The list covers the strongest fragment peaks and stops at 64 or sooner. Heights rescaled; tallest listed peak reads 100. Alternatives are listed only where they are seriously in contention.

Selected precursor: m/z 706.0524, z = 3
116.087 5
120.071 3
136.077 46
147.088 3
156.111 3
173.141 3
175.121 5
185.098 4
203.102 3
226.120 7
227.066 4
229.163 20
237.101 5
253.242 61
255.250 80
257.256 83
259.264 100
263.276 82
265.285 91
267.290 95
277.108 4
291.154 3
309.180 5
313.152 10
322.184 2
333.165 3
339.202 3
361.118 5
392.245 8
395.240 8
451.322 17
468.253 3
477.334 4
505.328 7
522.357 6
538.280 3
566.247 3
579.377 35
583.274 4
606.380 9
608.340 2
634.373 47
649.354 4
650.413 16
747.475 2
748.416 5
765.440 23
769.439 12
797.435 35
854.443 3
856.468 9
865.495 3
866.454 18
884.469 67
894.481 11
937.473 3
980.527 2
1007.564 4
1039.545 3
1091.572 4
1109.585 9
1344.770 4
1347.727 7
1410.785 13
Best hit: (tmtpro)-SIEYSPQLEDAGAK(tmtpro)
Confidence: confident, 99%
Modifications: a TMTpro tag on the N-terminus and a TMTpro tag on K14 | Formula: C81[13C]14H152N18[15N]4O31 | Monoisotopic mass: 2115.1345 Da | Precursor mass error: +0.4 ppm | Cleavages seen: 12 of 13 | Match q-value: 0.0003 | Organism: Cricetulus griseus
What each peak is:
imm. Y: 136.077
internal SPQ: 313.152
internal PQL: 339.202
b1: 392.245
y1: 451.322
a2: 477.334
b2: 505.328
y2: 522.357
y3: 579.377
internal PQLED: 583.274
a3: 606.380
b3: 634.373
y4: 650.413
y5-NH3: 748.416
y5: 765.440
a4: 769.439
b4: 797.435
y13-NH3++: 854.443
a5: 856.468
b5-H2O: 866.454
b5: 884.469
y6: 894.481
y7: 1007.564
b7-H2O: 1091.572
b7: 1109.585

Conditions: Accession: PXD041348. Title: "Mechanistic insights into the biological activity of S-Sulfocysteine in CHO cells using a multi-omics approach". The analysed material came from Cricetulus griseus. Experimental condition: run type: fraction series; strain: CHO-K1 GS; material: cells; extract: tryptic peptides, high pH reversed-phase fraction; fraction: fraction 2. Peptides were generated by digestion with trypsin. Acquisition instrument: timsTOF Pro.